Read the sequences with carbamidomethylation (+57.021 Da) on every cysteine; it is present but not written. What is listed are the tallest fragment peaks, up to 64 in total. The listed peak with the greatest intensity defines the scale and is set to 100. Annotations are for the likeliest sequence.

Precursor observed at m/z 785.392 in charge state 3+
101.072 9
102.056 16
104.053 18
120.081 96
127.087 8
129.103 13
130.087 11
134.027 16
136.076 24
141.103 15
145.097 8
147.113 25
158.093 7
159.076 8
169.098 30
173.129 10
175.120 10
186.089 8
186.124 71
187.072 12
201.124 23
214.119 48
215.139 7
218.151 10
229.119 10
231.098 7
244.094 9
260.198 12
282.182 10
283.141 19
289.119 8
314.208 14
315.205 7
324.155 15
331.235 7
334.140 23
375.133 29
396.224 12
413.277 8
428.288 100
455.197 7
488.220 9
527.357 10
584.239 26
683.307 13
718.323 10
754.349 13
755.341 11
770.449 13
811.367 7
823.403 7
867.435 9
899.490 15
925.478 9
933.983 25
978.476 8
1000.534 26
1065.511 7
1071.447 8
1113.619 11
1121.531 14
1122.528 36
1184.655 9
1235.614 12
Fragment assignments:
ion	m/z
y1	147.11
y2	260.20
y3	331.24
y4	428.29
y5	527.36
y7	770.45
y8	899.49
y9	1000.53
y10	1113.62
y11	1184.66
y17^2+	933.98
b3	375.13
b4	488.22
b7	811.37
b9	1071.45
y1-H2O	129.10
y1-NH3	130.09
y3-NH3	314.21
internal PAL	282.18
internal PPE	324.16
internal QVPA	396.22
internal PPEM	455.20
internal PPEME	584.24
internal PPEMEV	683.31
Imm-Q	101.07
Imm-E	102.06
Imm-M	104.05
Call: N[+0.9840]VCLPPEMEVALTEDQVPALK, 0.99
Modified residues: deamidation on N1
Elemental formula: C102H168N24O35S2
Source protein: Microtubule-associated protein 4 (MAP4, P27816)
Measured neutral mass: 2353.154 Da
Order not shown by the fragments: N1-C3, P5-E7, M8-E9, D15-Q16

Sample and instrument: The sample comes from Homo sapiens. The spectra were recorded with HCD fragmentation.